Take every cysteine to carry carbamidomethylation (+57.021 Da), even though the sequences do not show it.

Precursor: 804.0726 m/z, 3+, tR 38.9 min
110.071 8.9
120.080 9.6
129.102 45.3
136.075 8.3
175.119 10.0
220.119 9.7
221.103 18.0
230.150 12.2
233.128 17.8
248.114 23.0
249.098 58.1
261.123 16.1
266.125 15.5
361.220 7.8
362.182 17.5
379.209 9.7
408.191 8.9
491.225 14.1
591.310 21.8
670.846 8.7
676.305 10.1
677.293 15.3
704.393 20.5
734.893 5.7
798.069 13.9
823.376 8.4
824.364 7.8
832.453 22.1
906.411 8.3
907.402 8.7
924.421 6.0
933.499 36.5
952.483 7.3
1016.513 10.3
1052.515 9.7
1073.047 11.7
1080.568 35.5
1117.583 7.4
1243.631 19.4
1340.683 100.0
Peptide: QHLEGEFTKPYFTQLTESVR
Reliability: 99%
Competing matches: none in contention
Modifications: none
Elemental formula: C109H164N28O34
Monoisotopic mass: 2409.1965 Da
Error: -0.2 ppm
Explained intensity: 85%
Species: Prevotella intermedia
Observed mass: 2409.196 Da
Residues the ladder does not order: Q1-H2, E4-T8, T16-E17, S18-V19
Peak labels:
110.071 8.9 [immonium H]
120.080 9.6 [immonium F]
129.102 45.3 [none]
136.075 8.3 [immonium Y]
175.119 10.0 [y1]
220.119 9.7 [none]
221.103 18.0 [none]
230.150 12.2 [internal-TK]
233.128 17.8 [internal-PY-CO]
248.114 23.0 [b2-H2O]
249.098 58.1 [b2-NH3]
261.123 16.1 [internal-PY]
266.125 15.5 [b2]
361.220 7.8 [y3]
362.182 17.5 [b3-NH3]
379.209 9.7 [b3]
408.191 8.9 [internal-PYF]
491.225 14.1 [b4-NH3]
591.310 21.8 [y5]
670.846 8.7 [y11(2+)]
676.305 10.1 [b6-H2O]
677.293 15.3 [b6-NH3]
704.393 20.5 [y6]
734.893 5.7 [y12(2+)]
798.069 13.9 [prec-H2O(3+)]
823.376 8.4 [b7-H2O]
824.364 7.8 [b7-NH3]
832.453 22.1 [y7]
906.411 8.3 [none]
907.402 8.7 [none]
924.421 6.0 [b8-H2O]
933.499 36.5 [y8]
952.483 7.3 [none]
1016.513 10.3 [y17(2+)]
1052.515 9.7 [b9-H2O]
1073.047 11.7 [y18(2+)]
1080.568 35.5 [y9]
1117.583 7.4 [none]
1243.631 19.4 [y10]
1340.683 100.0 [y11]

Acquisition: In terms of species, the sample is from Prevotella intermedia ATCC 25611 = DSM 20706. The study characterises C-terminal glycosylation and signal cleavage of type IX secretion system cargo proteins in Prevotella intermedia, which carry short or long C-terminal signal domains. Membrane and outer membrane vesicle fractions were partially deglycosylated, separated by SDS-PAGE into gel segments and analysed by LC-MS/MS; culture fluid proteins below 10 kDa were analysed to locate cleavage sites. Sample conditions: strain: ATCC 25611; medium: brain-heart infusion and tryptic soy broth with hemin, vitamin K and cysteine; time: 24 h growth. The digestion used trypsin. Acquired on Orbitrap Fusion Lumos.